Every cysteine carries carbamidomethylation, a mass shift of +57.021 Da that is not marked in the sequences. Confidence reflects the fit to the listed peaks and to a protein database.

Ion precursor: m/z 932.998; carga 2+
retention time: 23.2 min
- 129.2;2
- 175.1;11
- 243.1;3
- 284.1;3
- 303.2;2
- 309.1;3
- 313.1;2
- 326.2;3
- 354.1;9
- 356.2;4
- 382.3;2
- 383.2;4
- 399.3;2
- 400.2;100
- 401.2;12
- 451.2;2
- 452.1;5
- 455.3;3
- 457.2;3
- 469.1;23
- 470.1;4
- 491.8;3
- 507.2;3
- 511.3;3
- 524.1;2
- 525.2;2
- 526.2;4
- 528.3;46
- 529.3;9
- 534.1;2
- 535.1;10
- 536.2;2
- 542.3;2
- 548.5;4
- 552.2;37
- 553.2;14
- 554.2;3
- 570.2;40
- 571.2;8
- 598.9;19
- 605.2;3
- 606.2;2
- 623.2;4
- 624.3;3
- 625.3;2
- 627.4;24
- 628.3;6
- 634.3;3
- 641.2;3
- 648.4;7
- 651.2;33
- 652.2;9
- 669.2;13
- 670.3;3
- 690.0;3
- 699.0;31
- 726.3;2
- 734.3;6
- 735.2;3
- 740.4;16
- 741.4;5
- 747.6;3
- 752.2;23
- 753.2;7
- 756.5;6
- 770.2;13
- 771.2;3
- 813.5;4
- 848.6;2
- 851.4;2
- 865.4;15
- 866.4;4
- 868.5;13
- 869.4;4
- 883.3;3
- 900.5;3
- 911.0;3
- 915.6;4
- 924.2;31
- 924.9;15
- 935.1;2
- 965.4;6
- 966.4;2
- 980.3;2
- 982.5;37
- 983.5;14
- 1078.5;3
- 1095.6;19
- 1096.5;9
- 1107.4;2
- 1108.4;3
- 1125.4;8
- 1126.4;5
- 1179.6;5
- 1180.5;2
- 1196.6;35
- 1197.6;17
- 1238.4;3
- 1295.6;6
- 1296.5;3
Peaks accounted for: y1 at 175.1; y2 at 303.2; a4 at 326.2; b4 at 354.1; y3-H2O at 382.3; y3-NH3 at 383.2; y3 at 400.2; y3 iso1 at 401.2; b5-H2O at 451.2; b5-NH3 at 452.1; b5 at 469.1; b5 iso1 at 470.1; y8 2+ at 491.8; y4-NH3 at 511.3; y4 at 528.3; y4 iso1 at 529.3; b6-H2O at 552.2; b6 at 570.2; b6 iso1 at 571.2; y10 2+ at 598.9; y5 at 627.4; y5 iso1 at 628.3; a7 at 641.2; y11 2+ at 648.4; b7-H2O at 651.2; b7 at 669.2; b7 iso1 at 670.3; y12 2+ at 699.0; y6 at 740.4; y6 iso1 at 741.4; b8-H2O at 752.2; y13 2+ at 756.5; b8 at 770.2; b8 iso1 at 771.2; y14 2+ at 813.5; b9-H2O at 865.4; y7 at 868.5; y7 iso1 at 869.4; b9 at 883.3; p-H2O 2+ at 924.2; p-NH3 2+ at 924.9; y8-NH3 at 965.4; y8-NH3 iso1 at 966.4; b10-NH3 at 980.3; y8 at 982.5; y8 iso1 at 983.5; y9-NH3 at 1078.5; y9 at 1095.6; y9 iso1 at 1096.5; b11-NH3 at 1108.4; b11 at 1125.4; b11 iso1 at 1126.4; y10-NH3 at 1179.6; y10-NH3 iso1 at 1180.5; y10 at 1196.6; y10 iso1 at 1197.6
Proposed peptide: [Gln->pyro-Glu]-QGANDTVTLNQIVKPQR
Certainty: secure, 99%
Molecular formula: C79H133N25O27 | Intensity explained: 83% | Backbone bonds with an ion: 14 of 16 | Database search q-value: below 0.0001 | Order not shown by the fragments: Q1-A3

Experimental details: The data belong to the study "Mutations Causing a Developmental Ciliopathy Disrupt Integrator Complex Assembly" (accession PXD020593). The study covers Drosophila melanogaster and Homo sapiens. Conditions of this sample: strain: S2. Cleaved with trypsin. Instrument | Orbitrap Fusion. Low-resolution MS/MS; allow 0.5 m/z on fragment masses.